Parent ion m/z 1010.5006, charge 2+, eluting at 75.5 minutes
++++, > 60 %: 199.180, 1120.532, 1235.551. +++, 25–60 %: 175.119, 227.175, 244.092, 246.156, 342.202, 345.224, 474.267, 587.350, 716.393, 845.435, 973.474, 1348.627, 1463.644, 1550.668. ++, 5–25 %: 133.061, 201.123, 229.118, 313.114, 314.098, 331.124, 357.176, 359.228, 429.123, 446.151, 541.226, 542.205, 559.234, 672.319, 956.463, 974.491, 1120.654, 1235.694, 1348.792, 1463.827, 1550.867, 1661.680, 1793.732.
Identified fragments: 175.12 [y1]; 246.16 [y2]; 345.22 [y3]; 474.27 [y4]; 587.35 [y5]; 716.39 [y6]; 845.44 [y7]; 227.18 [b2]; 342.20 [b3]; 672.32 [b6]; 956.46 [y8-NH3]; 199.18 [a2]; 313.11 [DQS-H2O internal]; 331.12 [DQS internal]; 357.18 [LDQ internal]; 446.15 [DQSD internal]
Proposed sequence: LLDQSDLDFQEELEVAR
Certainty: very strong, 99%
Mods: none; Formula: C87H138N22O33; Precursor error: +3.5 ppm; Cleavages seen: 10 of 16; Source protein: Ras GTPase-activating-like protein IQGAP2 (IQGAP2, Q13576); Location: 790-806; Species: Homo sapiens; Stretches of unproven order: Q4-D6, L7-Q10

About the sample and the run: The sample analysed here came from Homo sapiens. Sample conditions: clinical group: histologically normal; time: adult; material: CD8+ T cells; extract: basic reversed-phase peptide fractionation; method: basic reversed-phase fractionation, LTQ Orbitrap Elite; fraction: 06. Peptides were fragmented with HCD.